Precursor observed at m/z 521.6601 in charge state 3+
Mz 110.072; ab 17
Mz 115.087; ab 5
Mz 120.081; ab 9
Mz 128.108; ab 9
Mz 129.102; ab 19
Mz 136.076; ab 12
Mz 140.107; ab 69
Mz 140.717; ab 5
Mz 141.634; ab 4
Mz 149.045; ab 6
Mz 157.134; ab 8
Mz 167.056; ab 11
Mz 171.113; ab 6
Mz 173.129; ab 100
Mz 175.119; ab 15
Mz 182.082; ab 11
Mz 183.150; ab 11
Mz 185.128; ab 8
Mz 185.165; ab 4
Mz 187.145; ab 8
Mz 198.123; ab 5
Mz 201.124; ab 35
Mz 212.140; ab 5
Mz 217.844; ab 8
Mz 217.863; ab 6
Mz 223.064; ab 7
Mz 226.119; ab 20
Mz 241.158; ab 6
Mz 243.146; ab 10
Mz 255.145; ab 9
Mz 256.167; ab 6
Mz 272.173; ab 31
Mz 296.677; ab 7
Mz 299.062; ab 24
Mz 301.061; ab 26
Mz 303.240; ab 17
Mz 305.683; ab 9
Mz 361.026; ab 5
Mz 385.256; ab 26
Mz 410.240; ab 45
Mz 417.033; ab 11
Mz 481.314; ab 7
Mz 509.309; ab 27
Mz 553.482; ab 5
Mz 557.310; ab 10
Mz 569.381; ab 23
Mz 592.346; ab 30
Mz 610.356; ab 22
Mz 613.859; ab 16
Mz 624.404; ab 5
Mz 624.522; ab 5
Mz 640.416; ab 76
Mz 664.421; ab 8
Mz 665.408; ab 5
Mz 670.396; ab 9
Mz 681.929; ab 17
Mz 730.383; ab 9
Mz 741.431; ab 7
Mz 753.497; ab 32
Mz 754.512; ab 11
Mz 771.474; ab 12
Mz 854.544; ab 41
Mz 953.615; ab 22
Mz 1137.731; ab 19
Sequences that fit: {"TVPQK[Propionyl]VTIAK[Propionyl]IPR": 0.90}
Chemical formula: C72H127N19O19; Calculated mass: 1561.9556 Da; Error: +1.9 ppm; Explained intensity: 60%; Cleavages seen: 10 of 12; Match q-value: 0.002; Protein match: Density-regulated protein (DENR, O43583); Location: 110-122; Species: Homo sapiens; Measured neutral mass: 1561.958 Da; Residues the ladder does not order: T1-V2, P3-Q4
Peak assignments: 175.12 [y(1)+]; 272.17 [y(2)+]; 385.26 [y(3)+]; 569.38 [y(4)+]; 640.42 [y(5)+]; 753.50 [y(6)+]; 854.54 [y(7)+]; 953.62 [y(8)+]; 1137.73 [y(9)+]; 681.93 [y(11)++]; 201.12 [b(2)+]; 610.36 [b(5)+]; 305.68 [b(5)++]; 255.15 [y(2)-NH3+]; 624.40 [y(10)-H2O++]; 592.35 [b(5)-H2O+]; 296.68 [b(5)-H2O++]; 173.13 [a(2)+]; 157.13 [internal-IA-CO]; 185.13 [internal-IA]; 198.12 [internal-PQ-CO]; 226.12 [internal-PQ]; 256.17 [internal-AK[Propionyl]]; 410.24 [internal-PQK[Propionyl]]; 509.31 [internal-VPQK[Propionyl]]

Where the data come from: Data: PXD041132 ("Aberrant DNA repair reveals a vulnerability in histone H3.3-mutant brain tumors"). The analysed material came from Homo sapiens. Recorded for this sample: strain: U2OS; material: cells (histone gel bands from total extract). Digested with trypsin. Acquired on Q Exactive HF with HCD.